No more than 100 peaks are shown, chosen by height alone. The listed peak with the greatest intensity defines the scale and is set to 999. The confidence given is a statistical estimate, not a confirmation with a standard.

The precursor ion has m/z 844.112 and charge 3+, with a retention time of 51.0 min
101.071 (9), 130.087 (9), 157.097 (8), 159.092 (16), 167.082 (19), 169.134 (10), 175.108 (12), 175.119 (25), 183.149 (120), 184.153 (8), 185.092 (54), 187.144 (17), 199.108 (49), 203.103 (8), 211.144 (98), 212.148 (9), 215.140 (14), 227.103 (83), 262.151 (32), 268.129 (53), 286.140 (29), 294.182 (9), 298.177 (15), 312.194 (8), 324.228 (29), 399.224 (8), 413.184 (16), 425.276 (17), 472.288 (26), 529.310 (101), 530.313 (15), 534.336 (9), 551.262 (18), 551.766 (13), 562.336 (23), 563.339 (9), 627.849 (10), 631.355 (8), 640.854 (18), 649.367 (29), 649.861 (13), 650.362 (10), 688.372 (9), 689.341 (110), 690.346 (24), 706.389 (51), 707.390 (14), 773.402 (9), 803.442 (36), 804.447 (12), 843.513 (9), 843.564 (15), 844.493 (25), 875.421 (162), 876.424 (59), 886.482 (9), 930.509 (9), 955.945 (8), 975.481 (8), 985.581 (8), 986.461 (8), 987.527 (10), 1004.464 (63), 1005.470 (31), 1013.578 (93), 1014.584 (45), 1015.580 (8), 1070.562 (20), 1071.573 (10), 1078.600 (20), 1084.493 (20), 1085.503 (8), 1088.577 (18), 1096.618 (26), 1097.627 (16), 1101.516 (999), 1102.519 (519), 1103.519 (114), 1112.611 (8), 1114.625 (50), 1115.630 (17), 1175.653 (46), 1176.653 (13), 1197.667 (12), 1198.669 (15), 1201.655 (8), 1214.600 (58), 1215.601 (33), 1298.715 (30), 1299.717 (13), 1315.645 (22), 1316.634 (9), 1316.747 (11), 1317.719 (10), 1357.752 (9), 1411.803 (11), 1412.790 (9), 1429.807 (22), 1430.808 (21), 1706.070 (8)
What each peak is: 175.119 is y1+ +R, 262.151 is y2+ +S, 472.288 is y4+ +PI, 529.310 is y5+ +G, 689.341 is y6+ +C(cam), 875.421 is y7+ +W, 1004.464 is y8+ +E, 1101.516 is y9+ +P, 551.262 is y9++, 1214.600 is y10+ +L, 1315.645 is y11+ +T, 211.144 is b2+ +PI, 324.228 is b3+ +L, 425.276 is b4+ +T, 562.336 is b5+ +H, 649.367 is b6+ +S, 706.389 is b7+ +G, 803.442 is b8+ +P, 1013.578 is b10+ +PL, 1114.625 is b11+ +T, 1429.807 is b14+ +TTL, 986.461 is y8-H2O+, 1084.493 is y9-NH3+, 631.355 is b6-H2O+, 688.372 is b7-H2O+, 1096.618 is b11-H2O+, 1197.667 is b12-H2O+, 1298.715 is b13-H2O+, 1411.803 is b14-H2O+, 183.149 is a2+, 985.581 is a10+, 175.108 is internal TT-CO, 185.092 is internal TT-H2O, 187.144 is internal LT-CO, 199.108 is internal PE-CO, 203.103 is internal TT, 215.140 is internal LT, 227.103 is internal PE, 294.182 is internal PLT-H2O, 298.177 is internal PIS, 312.194 is internal PLT, 413.184 is internal PEW, 159.092 is W immonium, 184.153 is a2+ isotope, 212.148 is b2+ isotope, 530.313 is y5+ isotope, 551.766 is y9++ isotope, 563.339 is b5+ isotope, 690.346 is y6+ isotope, 707.390 is b7+ isotope, 804.447 is b8+ isotope, 876.424 is y7+ isotope, 1005.470 is y8+ isotope, 1014.584 is b10+ isotope, 1015.580 is b10+ 2nd isotope, 1085.503 is y9-NH3+ isotope, 1097.627 is b11-H2O+ isotope, 1102.519 is y9+ isotope, 1103.519 is y9+ 2nd isotope, 1115.630 is b11+ isotope, 1198.669 is b12-H2O+ isotope, 1215.601 is y10+ isotope, 1299.717 is b13-H2O+ isotope, 1430.808 is b14+ isotope
Possible identities:
- PILTHSGPPLTTTLPEWC(cam)GPISR (0.99)
PTMs: carbamidomethylation on C18; Chemical formula: C114H180N30O33S; Protein's organism: Homo sapiens; Measured neutral mass: 2529.314 Da; Residues whose order the peaks leave open: P1-I2, P9-L10, P20-I21

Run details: The sample analysed here came from Homo sapiens. The peptides result from digestion with trypsin. The spectra were recorded with HCD fragmentation.